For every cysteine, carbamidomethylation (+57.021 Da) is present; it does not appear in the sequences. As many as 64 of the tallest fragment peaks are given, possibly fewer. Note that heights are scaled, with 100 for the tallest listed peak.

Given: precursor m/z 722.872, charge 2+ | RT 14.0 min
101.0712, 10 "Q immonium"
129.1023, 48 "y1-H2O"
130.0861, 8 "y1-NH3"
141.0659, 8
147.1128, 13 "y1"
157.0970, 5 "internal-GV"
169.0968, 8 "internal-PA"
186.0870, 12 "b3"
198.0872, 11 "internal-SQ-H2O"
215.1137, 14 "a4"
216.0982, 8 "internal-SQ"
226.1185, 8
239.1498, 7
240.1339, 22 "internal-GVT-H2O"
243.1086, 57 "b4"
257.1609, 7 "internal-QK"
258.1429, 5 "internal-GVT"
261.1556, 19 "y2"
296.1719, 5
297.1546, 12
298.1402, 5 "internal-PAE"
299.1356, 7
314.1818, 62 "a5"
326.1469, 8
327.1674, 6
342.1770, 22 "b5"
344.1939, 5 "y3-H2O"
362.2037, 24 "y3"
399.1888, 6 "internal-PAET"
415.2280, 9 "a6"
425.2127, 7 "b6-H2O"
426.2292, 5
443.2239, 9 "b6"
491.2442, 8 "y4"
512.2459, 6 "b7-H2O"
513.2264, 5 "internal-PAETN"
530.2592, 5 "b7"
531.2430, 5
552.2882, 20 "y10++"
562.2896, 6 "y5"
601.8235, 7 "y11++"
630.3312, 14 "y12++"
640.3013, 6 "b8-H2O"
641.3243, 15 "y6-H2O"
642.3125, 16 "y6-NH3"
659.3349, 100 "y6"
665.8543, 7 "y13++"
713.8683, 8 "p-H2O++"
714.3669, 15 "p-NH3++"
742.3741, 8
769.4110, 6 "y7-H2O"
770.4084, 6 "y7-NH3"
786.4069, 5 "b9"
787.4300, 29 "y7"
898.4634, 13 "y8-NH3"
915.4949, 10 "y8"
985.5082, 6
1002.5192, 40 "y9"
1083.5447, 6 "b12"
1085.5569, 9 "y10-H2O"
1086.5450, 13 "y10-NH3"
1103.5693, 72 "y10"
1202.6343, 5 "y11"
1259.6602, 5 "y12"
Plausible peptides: {"GGAGVTSQKPAETNK": "high, 99%"}
Modifications: none; Calculated monoisotopic mass: 1443.7318 Da; Explained intensity: 91%; Bond coverage: 13 of 14; Protein match: Translation initiation factor IF-2 (infB, A0AAP4DIS5); Residues: 53-67; Residues the ladder does not order: none

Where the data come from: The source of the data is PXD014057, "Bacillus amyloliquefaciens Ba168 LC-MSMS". Biological source: Bacillus amyloliquefaciens. Recorded for this sample: strain: Ba168 (CGMCC 6462); material: culture supernatant proteins; medium: inorganic nitrogen medium (glucose, ammonium sulfate); time: 72 h; extract: ammonium sulfate precipitate, tryptic digest. Digestion protease: trypsin. These spectra were measured on Q Exactive.